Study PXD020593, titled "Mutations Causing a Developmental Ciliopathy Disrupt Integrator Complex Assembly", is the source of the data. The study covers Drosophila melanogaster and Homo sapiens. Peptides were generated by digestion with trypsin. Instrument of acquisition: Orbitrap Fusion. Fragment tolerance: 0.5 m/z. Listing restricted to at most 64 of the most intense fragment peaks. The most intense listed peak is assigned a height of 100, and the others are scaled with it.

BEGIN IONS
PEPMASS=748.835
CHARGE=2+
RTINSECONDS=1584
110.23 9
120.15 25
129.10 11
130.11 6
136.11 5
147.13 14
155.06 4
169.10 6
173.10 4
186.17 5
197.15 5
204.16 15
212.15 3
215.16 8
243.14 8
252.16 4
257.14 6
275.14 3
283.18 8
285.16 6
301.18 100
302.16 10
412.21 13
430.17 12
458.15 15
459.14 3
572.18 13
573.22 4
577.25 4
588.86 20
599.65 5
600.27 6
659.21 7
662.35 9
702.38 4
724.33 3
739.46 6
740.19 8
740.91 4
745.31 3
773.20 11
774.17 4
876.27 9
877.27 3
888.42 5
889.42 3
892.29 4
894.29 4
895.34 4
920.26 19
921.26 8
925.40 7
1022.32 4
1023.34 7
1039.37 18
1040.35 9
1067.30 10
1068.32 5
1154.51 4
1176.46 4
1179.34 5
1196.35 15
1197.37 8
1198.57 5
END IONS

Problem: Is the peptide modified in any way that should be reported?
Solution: Yep: acetylation on the N-terminus.

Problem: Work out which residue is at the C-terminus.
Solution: K, that is, lysine.

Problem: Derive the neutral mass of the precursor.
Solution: Evaluating 2 × (m/z − 1.00728) gives 1495.655 Da.

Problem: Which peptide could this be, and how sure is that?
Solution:
1) [Acetyl]-MFHNSNFFEPGK	99%

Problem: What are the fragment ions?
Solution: y3 301.18, F immonium 120.15, y10 2+ 588.86, b7 920.26, y9 1039.37, b9 1196.35, y2 204.16, b3 458.15, y1 147.13, b4 572.18, y4-H2O 412.21, y4 or a3 430.17, y1-H2O 129.10, b6 773.20, b8 1067.30, y9 iso1 1040.35, y11 2+ 662.35, H immonium 110.23, b9 iso1 1197.37, y3-H2O 283.18, b7 iso1 921.26, y8 925.40, b5 659.21, b9-NH3 1179.34, b8 iso1 1068.32, y2-H2O 186.17, a7 892.29, b6 iso1 774.17, y9-NH3 1022.32, y10 1176.46, y5 577.25, b4 iso1 573.22, a6 745.31, y6 724.33, b3 iso1 459.14

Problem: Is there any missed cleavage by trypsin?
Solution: Zero missed sites.